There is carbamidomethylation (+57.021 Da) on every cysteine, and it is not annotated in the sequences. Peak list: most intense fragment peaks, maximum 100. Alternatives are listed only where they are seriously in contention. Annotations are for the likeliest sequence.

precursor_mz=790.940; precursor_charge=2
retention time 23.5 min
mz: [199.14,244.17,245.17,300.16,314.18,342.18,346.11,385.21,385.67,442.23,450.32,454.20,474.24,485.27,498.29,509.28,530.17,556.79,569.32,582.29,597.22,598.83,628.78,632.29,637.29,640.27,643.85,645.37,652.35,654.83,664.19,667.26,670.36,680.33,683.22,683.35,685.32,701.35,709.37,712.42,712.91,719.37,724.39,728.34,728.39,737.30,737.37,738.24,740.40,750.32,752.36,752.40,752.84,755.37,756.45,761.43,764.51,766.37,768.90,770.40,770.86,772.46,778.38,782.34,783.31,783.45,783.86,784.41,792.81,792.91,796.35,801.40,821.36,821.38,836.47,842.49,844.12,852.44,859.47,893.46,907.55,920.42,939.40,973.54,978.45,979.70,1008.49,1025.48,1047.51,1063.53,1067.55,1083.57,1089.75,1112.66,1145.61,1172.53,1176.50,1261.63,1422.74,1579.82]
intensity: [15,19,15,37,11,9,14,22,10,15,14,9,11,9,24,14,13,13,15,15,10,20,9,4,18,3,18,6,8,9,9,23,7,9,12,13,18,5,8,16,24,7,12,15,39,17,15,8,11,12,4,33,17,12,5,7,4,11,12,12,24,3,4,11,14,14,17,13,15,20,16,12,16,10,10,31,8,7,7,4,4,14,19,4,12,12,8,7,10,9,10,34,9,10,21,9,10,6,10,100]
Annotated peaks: nothing assigned
Plausible peptides: not identified
Measured neutral mass: 1579.865 Da

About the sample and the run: The enzyme used for digestion was trypsin. Measured on timsTOF Pro.